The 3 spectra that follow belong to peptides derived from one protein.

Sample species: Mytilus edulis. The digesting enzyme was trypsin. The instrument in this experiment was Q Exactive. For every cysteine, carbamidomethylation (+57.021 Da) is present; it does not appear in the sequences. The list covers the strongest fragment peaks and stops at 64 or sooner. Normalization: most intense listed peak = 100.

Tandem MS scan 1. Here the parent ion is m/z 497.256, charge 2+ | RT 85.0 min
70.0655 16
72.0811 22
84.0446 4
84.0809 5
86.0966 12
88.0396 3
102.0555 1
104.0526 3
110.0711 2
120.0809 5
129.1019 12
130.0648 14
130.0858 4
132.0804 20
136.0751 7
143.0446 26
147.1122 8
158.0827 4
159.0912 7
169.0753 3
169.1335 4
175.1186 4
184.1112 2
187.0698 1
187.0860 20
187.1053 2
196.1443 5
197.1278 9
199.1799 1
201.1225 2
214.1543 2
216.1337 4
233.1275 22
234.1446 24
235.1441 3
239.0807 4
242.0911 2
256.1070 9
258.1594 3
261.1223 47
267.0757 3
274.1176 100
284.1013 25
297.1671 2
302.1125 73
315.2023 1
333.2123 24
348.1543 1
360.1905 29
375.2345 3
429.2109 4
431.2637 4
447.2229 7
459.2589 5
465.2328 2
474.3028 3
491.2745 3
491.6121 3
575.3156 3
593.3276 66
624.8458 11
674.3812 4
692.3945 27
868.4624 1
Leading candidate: DWVPYVSK, 99%
Matched peaks: 70.0655: imm(P), 72.0811: imm(V), 84.0809: imm(K-NH3), 88.0396: a1+, 129.1019: y1-H2O+, 130.0858: y1-NH3+, 136.0751: imm(Y), 147.1122: y1+, 159.0912: imm(W), 169.1335: VP-CO internal, 187.1053: VS internal, 197.1278: VP internal, 216.1337: y2-H2O+, 233.1275: PY-CO internal, 234.1446: y2+, 261.1223: PY internal, 274.1176: a2+, 284.1013: b2-H2O+, 297.1671: y5++, 302.1125: b2+, 315.2023: y3-H2O+, 333.2123: y3+, 360.1905: VPY internal, 447.2229: PYVS internal, 459.2589: VPYV internal, 575.3156: y5-H2O+, 593.3276: y5+, 674.3812: y6-H2O+, 692.3945: y6+

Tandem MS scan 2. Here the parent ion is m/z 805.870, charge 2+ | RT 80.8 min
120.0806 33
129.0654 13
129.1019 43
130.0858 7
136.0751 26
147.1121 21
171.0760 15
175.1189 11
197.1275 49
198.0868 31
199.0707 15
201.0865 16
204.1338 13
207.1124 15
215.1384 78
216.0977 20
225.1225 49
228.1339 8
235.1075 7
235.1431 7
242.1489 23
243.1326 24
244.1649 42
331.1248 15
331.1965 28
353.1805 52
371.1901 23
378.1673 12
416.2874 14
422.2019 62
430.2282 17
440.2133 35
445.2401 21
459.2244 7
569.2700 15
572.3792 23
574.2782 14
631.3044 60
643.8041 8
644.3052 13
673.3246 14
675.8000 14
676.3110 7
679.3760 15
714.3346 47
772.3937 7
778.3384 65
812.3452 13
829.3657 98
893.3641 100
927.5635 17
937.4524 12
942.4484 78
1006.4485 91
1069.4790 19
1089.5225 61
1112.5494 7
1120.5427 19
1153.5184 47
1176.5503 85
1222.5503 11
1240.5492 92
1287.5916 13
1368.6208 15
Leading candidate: ELQSFIDM(ox)GENSPK, 99%
Matched peaks: 120.0806: imm(F), 129.1019: y1-H2O+, 130.0858: y1-NH3+, 147.1121: y1+, 198.0868: QS-H2O internal, 207.1124: SF-CO internal, 215.1384: a2+, 216.0977: QS internal, 225.1225: b2-H2O+, 235.1075: SF internal, 242.1489: LQ internal, 243.1326: b2+, 244.1649: y2+, 331.1248: ENS internal, 331.1965: y3+, 353.1805: b3-H2O+, 371.1901: b3+, 440.2133: b4-H2O+, 445.2401: y4+, 574.2782: y5+, 631.3044: y6+, 675.8000: y12-H2O++, 714.3346: y7-CH4SO+, 778.3384: y7+, 829.3657: y8-CH4SO+, 893.3641: y8+, 942.4484: y9-CH4SO+, 1006.4485: y9+, 1089.5225: y10-CH4SO+, 1153.5184: y10+, 1176.5503: y11-CH4SO+, 1222.5503: y11-H2O+, 1240.5492: y11+, 1368.6208: y12+

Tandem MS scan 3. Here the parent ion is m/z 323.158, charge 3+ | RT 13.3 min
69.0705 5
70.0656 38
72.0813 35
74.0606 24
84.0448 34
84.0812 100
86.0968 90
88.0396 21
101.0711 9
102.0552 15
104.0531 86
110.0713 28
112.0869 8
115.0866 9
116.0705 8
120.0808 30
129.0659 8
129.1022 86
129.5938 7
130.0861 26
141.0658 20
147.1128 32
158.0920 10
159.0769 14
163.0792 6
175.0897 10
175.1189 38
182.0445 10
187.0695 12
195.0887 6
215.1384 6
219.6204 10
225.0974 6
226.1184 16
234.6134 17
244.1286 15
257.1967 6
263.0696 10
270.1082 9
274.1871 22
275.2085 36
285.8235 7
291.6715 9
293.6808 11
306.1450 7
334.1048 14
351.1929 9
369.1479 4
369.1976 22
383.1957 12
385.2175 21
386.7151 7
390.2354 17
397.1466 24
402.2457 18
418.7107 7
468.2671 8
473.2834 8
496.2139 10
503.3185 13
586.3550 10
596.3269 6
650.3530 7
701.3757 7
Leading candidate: MADM(ox)IDKK, 95%
Matched peaks: 74.0606: y1++, 84.0812: imm(K-NH3), 86.0968: imm(L/I), 88.0396: imm(D), 104.0531: imm(M), 129.1022: y1-H2O+, 129.5938: y2-NH3++, 130.0861: y1-NH3+, 147.1128: y1+, 175.0897: a2+, 257.1967: y2-H2O+, 275.2085: y2+, 334.1048: ADM(ox) internal, 351.1929: y6-CH4SO++, 383.1957: y6++, 386.7151: y7-CH4SO++, 390.2354: y3+, 418.7107: y7++, 503.3185: y4+, 586.3550: y5-CH4SO+, 650.3530: y5+
Likely also present: DSHGVAQVR (3+), giving 175.1189: y1+, 274.1871: y2+, 397.1466: b4+, 402.2457: y3+, 473.2834: y4+, 496.2139: b5+

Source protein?
PTGR3 (MEDL_757, A0A8S3PQQ4).

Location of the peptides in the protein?
DWVPYVSK (585-592), MADMIDKK (593-600), ELQSFIDMGENSPK (601-614).

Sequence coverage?
Coverage = 30/651 residues = 5%.